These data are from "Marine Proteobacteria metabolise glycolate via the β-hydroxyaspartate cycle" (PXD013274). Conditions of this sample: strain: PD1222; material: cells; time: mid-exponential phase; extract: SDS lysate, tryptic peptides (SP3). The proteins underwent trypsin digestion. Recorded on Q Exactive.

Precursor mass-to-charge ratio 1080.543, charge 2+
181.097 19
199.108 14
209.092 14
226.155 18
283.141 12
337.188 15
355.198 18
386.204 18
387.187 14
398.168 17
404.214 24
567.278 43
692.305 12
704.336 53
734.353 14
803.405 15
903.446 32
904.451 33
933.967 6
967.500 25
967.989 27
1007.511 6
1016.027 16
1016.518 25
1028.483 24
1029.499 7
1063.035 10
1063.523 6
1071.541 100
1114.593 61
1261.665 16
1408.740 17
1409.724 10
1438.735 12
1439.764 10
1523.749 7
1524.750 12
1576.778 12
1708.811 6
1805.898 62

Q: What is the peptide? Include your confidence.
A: EPKPGQDFFPLTVHYQEK (0.99)

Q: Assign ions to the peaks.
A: 199.11 = a2; 209.09 = b2-H2O; 226.16 = internal PK; 283.14 = internal PGQ; 337.19 = b3-H2O; 355.20 = b3; 386.20 = y3-H2O; 387.19 = y3-NH3; 398.17 = internal PGQD; 404.21 = y3; 567.28 = y4; 692.31 = internal PGQDFF; 704.34 = y5; 734.35 = b7-H2O; 803.41 = y6; 903.45 = y15^2; 904.45 = y7; 933.97 = b16-H2O^2; 967.50 = y16^2; 1007.51 = y17-NH3^2; 1016.03 = y17^2; 1028.48 = b9-H2O; 1071.54 = precursor-H2O^2; 1114.59 = y9; 1261.67 = y10; 1408.74 = y11; 1438.74 = b13-H2O; 1523.75 = y12; 1524.75 = y12 M+1; 1576.78 = b14-NH3; 1708.81 = y14; 1805.90 = y15

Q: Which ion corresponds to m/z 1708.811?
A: You are looking at y14 at m/z 1708.811, which corresponds to the last 14 residues (GQDFFPLTVHYQEK), charge 1+.

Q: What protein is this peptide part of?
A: Polyribonucleotide nucleotidyltransferase (pnp, A1B5P9), residues 49 to 66.